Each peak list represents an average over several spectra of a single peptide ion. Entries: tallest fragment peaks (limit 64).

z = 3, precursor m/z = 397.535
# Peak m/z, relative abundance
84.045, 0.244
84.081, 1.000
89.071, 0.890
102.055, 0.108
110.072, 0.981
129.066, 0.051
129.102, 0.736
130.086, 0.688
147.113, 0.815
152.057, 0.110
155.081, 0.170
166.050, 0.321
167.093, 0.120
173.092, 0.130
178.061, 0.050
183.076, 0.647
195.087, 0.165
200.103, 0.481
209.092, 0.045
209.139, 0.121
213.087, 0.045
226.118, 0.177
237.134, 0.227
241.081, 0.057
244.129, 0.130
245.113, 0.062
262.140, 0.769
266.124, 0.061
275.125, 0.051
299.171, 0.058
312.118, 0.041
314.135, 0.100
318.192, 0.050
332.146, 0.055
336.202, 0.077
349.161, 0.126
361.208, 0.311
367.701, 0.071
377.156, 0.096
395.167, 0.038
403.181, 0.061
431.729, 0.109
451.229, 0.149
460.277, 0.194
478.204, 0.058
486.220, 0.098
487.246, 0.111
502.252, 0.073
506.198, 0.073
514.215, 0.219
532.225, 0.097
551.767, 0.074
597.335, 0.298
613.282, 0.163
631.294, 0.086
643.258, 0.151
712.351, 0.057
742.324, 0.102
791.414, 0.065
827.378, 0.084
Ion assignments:
- y1, 147.113
- y2, 262.140
- y3, 361.208
- y4, 460.277
- y5, 597.335
- y5²⁺, 299.171
- y6²⁺, 367.701
- y7, 791.414
- y8²⁺, 431.729
- b2, 200.103
- y1-H2O, 129.102
- y1-NH3, 130.086
- y2-H2O, 244.129
- y2-NH3, 245.113
- y9-H2O²⁺, 487.246
- y10-NH3²⁺, 551.767
- b2-NH3, 183.076
- b3-NH3, 312.118
- internal AG, 129.066
- internal GH-CO, 167.093
- internal GH, 195.087
- internal HV-CO, 209.139
- internal HV, 237.134
- internal AGH, 266.124
- internal HH, 275.125
- internal GHH, 332.146
- internal HVV, 336.202
- internal EAGH, 395.167
- internal AGHH, 403.181
- internal HVVD, 451.229
- E-H2O immonium, 84.045
- K-NH3 immonium, 84.081
- E immonium, 102.055
- H immonium, 110.072
Sequences that fit:
- AQEAGHHVVDK (confidence 99%)
Chemical formula: C50H79N17O17 | Calculated monoisotopic mass: 1189.5840 Da | Bond coverage: 9 of 10 | Protein match: Molybdenum cofactor biosynthesis protein B (moaB, P0AEZ9) | Position in protein: 37-47

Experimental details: The sample was obtained from Escherichia coli. Method used for fragmentation: HCD.